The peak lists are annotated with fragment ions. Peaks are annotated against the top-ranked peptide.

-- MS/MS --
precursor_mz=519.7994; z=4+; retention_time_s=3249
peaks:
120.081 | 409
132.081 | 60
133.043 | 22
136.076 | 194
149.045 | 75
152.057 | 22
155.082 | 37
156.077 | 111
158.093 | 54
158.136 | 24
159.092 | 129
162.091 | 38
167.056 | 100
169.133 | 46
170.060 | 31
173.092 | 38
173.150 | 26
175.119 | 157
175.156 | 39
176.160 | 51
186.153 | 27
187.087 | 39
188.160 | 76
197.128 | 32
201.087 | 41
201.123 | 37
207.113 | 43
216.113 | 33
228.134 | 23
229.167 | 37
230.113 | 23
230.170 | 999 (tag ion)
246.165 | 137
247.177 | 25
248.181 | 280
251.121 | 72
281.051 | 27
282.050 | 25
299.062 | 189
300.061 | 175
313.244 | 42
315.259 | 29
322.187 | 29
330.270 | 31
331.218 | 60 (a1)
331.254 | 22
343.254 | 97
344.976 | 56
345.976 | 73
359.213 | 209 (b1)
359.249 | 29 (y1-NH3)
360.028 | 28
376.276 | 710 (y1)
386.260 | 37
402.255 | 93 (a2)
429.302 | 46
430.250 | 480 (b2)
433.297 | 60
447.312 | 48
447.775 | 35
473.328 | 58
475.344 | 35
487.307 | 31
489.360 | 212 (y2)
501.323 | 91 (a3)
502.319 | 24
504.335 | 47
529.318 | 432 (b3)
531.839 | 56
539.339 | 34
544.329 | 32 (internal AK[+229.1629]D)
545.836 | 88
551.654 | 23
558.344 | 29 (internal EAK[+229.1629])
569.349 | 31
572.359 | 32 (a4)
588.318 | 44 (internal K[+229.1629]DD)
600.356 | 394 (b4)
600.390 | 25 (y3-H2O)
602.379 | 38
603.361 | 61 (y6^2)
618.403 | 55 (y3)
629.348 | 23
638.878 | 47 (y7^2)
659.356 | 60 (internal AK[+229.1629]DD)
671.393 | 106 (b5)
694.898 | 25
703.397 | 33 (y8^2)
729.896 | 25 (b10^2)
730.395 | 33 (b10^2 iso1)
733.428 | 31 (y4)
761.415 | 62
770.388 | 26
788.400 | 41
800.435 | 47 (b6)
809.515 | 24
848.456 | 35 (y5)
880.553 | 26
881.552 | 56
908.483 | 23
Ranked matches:
- [+229.1629]-EAVAAEAK[+229.1629]DDELK[+229.1629], 0.99
Modified residues: a TMT 6/10/11-plex tag on the N-terminus, a TMT 6/10/11-plex tag on K8 and a TMT 6/10/11-plex tag on K13 | Calculated monoisotopic mass: 2075.1719 Da | Backbone bonds with an ion: 12 of 12 | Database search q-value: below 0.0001 | Protein: High mobility group nucleosome-binding domain-containing protein 5 (Hmgn5, Q9JL35) | Position in protein: 114-126 | Species: Mus musculus | Neutral mass: 2075.168 Da

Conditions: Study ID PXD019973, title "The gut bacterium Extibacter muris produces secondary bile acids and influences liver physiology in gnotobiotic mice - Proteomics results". The sample derives from Mus musculus. The proteins underwent trypsin digestion. The measurements were made on Q Exactive HF.